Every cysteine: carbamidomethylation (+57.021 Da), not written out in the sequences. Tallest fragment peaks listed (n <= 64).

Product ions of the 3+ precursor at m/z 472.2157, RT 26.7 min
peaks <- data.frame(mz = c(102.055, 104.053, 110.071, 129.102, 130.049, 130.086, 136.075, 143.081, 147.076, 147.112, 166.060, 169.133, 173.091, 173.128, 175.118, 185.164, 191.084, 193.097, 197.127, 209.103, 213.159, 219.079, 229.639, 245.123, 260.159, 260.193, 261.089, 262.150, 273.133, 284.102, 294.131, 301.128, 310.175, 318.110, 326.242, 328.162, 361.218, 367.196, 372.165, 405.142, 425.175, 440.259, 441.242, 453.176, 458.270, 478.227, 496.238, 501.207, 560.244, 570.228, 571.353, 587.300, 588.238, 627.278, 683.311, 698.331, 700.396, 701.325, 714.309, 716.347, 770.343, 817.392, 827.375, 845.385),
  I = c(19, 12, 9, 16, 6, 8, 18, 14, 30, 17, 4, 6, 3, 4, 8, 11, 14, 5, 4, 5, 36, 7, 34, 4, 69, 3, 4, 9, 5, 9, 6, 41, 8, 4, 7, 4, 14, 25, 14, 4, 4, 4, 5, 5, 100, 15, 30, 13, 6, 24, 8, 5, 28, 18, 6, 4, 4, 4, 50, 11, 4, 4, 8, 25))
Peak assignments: y(6) = 714.309 | b(2) = 301.128 | y(4) = 496.238 | y(2)-NH3 2+ = 147.076 | b(5) = 588.238 | y(3) = 367.196 | b(5)-H2O = 570.228 | immonium E = 102.055 | y(5) = 627.278 | immonium Y = 136.075 | y(1) = 147.112 | y(1)-H2O = 129.102 | y(4)-H2O = 478.227 | int(SM-CO) = 191.084 | b(3) = 372.165 | b(4) = 501.207 | immonium M = 104.053 | immonium H = 110.071 | y(1)-NH3 = 130.086 | y(2) = 310.175 | int(SM) = 219.079 | b(6)-H2O = 683.311 | a(5) = 560.244 | int(HA) = 209.103 | a(2) = 273.133 | int(SMEG) = 405.142 | b(7)-H2O = 770.343 | int(MEG) = 318.110 | int(ME) = 261.089 | b(6) = 701.325 | int(HAES) = 425.175
Hits:
  YHAESISMEGYK, 0.99
Elemental formula: C62H91N15O21S
Calculated mass: 1413.6235 Da
Precursor error: +1.3 ppm
Intensity explained: 51%
Backbone bonds with an ion: 10 of 11
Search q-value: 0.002
Source protein: Cysteine and glycine-rich protein 1-like (LOC116306377, A0A6P8IYN5)
Residues: 157-168
Measured neutral mass: 1413.625 Da
Cleavage: one end was not made by the enzyme

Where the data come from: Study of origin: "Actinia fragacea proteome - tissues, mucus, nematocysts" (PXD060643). The biological source of the sample is Actinia fragacea. The digest was prepared with trypsin. Mass spectrometer: Q Exactive HF.